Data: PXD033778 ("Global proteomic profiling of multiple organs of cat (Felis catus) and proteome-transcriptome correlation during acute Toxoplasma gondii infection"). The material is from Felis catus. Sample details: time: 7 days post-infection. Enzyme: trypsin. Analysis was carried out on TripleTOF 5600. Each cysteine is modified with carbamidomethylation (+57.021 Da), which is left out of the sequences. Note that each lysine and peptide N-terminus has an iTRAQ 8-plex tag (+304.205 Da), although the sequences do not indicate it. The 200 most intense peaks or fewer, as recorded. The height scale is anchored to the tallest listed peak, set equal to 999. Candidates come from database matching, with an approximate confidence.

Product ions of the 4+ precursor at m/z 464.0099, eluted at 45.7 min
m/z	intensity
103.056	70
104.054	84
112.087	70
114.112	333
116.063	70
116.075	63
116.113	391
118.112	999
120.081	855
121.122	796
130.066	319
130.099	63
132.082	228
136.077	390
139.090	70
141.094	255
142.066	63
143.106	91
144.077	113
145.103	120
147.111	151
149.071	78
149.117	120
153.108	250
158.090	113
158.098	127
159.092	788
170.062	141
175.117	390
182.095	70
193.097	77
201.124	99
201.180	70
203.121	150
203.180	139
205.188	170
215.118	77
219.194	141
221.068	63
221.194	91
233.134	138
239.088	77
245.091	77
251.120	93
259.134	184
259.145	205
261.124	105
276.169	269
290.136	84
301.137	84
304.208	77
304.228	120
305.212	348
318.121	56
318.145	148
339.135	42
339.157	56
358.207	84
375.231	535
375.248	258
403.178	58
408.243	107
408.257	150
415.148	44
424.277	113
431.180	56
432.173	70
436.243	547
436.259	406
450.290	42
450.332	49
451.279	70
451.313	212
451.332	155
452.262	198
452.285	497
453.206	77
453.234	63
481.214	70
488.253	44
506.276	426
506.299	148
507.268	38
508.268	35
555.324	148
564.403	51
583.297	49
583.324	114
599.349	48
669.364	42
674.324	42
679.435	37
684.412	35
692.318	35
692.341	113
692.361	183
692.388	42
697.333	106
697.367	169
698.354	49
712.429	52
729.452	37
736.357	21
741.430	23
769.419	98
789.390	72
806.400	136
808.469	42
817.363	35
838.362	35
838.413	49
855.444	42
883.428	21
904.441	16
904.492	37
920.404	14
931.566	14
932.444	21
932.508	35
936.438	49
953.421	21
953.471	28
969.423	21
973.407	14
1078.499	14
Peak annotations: reporter at 114.112; reporter at 116.113; reporter at 118.112; reporter at 121.122; immonium Y at 136.077; tag ion at 305.212; y1 at 451.313; b1 at 452.285; y2 at 564.403; y3 at 679.435; a3 at 684.412; y9-H2O(2+) at 692.388; b4 at 769.419; y4 at 808.469
Hits:
  FPYGYIEDLK	highly likely, 90%
PTMs: only the fixed ones
Precursor error: -6.9 ppm
Backbone bonds with an ion: 6 of 9
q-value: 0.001
Protein: Serpin domain-containing protein (SERPINB1, A0ABI7ZJH1)
Protein positions: 280-289
Organism: Felis catus
Order taken from the database: P2-G4, Y5-I6